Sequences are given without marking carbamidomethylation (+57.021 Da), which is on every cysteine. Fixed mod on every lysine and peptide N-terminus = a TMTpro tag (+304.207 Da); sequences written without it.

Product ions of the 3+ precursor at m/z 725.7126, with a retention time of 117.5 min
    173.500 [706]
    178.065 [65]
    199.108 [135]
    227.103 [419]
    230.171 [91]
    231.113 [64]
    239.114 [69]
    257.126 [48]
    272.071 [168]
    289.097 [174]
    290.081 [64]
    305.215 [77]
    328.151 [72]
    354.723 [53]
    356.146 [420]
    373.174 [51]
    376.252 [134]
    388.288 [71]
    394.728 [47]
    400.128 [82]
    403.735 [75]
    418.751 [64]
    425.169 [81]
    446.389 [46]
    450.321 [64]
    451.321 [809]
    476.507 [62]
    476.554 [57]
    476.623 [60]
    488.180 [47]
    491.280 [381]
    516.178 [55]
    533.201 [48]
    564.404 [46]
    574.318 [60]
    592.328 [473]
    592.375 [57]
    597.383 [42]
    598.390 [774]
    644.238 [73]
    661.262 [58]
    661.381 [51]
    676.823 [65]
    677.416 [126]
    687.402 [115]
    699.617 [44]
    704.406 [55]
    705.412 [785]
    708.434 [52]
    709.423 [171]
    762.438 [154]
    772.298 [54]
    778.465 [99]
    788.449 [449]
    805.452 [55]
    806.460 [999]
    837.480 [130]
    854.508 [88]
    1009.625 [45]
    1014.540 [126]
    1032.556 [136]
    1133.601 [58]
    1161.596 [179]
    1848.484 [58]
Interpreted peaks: 451.321 is y1, 598.390 is y2, 854.508 is y4, 1014.540 is y5, 376.252 is b1, 491.280 is b2, 592.328 is b3, 705.412 is b4, 806.460 is b5, 1032.556 is b7, 1161.596 is b8, 708.434 is y3-H2O, 709.423 is y3-NH3, 837.480 is y4-NH3, 676.823 is y8-NH3^2, 574.318 is b3-H2O, 687.402 is b4-H2O, 788.449 is b5-H2O, 677.416 is a4, 778.465 is a5, 1133.601 is a8, 199.108 is TP internal, 227.103 is PE internal, 257.126 is QQ internal, 272.071 is EC-H2O internal, 289.097 is CQ internal, 290.081 is EC internal, 328.151 is TPE internal, 356.146 is PEE internal, 516.178 is PEEC internal, 644.238 is PEECQ internal, 772.298 is PEECQQ internal, 305.215 is whole tag
Best candidate: ADTLTPEECQQFK
Confidence in the match: 99%
PTMs: only the fixed ones
Elemental formula: C82[13C]14H153N19[15N]4O31S
Error: -0.7 ppm
Share of listed intensity explained: 76%
Source protein: Septin-7 (Septin7, O55131)
Location: 195-207
Species: Mus musculus
Neutral mass: 2174.116 Da
Residues whose order the peaks leave open: P6-E7

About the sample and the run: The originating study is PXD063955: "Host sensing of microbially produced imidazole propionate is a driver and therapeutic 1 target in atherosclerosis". The sample under study is from Mus musculus. Proteolysis was carried out with trypsin. The fragmentation method was HCD, and the measurements were made on Orbitrap Fusion.